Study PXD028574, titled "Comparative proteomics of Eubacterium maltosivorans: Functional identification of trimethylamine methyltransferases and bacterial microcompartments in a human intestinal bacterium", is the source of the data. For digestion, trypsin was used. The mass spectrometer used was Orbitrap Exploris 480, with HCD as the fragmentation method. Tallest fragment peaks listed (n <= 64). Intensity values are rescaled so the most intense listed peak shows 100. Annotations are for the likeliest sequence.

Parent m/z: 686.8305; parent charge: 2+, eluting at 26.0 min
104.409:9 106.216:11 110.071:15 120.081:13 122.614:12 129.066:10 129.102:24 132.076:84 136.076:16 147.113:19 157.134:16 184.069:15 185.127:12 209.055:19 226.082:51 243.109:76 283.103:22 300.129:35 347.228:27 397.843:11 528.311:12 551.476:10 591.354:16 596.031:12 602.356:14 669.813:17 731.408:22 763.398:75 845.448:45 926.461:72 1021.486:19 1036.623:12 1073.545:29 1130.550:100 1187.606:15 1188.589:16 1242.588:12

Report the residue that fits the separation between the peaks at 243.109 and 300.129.
The distance between the peaks is 57.020, which fits the residue mass of glycine (G), 57.021.

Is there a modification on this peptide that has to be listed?
No modification to report.

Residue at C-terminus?
Lysine, i.e. K.

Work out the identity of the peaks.
120.081 immonium F; 129.102 y1-H2O+; 136.076 immonium Y; 147.113 y1+; 226.082 b2-NH3+; 243.109 b2+; 283.103 b3-NH3+; 300.129 b3+; 347.228 y3+; 591.354 y5+; 763.398 y7+; 926.461 y8+; 1073.545 y9+; 1130.550 y10+

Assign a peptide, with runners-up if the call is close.
NQGFYGDMITVK
Certainty: near certain, 99%

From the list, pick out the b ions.
b2 and b3.

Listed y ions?
y1, y3, y5, y7, y8, y9 and y10.

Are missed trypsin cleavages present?
No missed sites.

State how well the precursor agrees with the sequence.
Calculated m/z: 686.8319; error: -2.1 ppm.